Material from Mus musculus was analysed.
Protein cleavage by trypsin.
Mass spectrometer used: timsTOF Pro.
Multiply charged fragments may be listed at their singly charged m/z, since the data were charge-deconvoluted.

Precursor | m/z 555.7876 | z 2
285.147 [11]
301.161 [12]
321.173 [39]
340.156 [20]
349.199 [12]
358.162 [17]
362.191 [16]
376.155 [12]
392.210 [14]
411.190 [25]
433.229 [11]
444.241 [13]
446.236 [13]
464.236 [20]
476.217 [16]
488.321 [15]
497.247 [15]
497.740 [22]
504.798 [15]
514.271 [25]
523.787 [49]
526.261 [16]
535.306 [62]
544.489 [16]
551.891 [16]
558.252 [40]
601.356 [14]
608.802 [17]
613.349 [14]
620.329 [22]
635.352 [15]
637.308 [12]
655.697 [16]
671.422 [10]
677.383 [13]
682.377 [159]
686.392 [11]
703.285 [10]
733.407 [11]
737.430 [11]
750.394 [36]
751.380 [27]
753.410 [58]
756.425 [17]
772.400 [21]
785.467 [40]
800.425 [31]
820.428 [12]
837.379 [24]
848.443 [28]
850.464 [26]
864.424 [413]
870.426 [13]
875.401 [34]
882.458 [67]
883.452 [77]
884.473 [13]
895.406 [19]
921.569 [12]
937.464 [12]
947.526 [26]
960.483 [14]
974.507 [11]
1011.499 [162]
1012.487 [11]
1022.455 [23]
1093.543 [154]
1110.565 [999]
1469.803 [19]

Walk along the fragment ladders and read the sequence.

The precursor at m/z 555.7876, charge 2+, has a neutral mass of 1109.561 Da.

The y ions, taken from the C-terminus, build up from water plus a proton (19.018):
y 488.321: +469.303 = an unread stretch
y 635.352: +147.031 = M(+15.99)
y 750.394: +115.042 = D
y 864.424: +114.030 = N
y 1011.499: +147.075 = F
MH+ minus the last y ion: 99.07 = V

b series from the N-terminal end, starting value H+ (1.007):
b 476.217: +475.210 = an unread stretch
b 837.379: +361.162 = an unread stretch
Last b ion to whole peptide (MH+, less water): 255.18 = maybe R + V; order not shown

Joining the ladders at b 837.379 and y 488.321: 214.12 = maybe L/I + T; order not shown

Reading, N- to C-terminus: VFNDM[+15.9949](214.12 Da)(255.18 Da) (unresolved stretches are given as masses).

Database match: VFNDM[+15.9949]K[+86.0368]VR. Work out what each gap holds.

K[+86.0368] weighs 214.132, for the gap of 214.12.
VR weighs 255.170, for the gap of 255.18.
Calculated mass 1109.554 Da; observed 1109.561 Da.

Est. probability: 90%
Annotated peaks:
  1110.565 precursor
  864.424 y6
  1011.499 y7
  523.787 precursor-CH4SO²⁺
  750.394 y5
  800.425 y6-CH4SO
  837.379 b6
  497.740 y7-NH3²⁺
  476.217 b4
  635.352 y4
  497.247 y7-H2O²⁺
  488.321 y3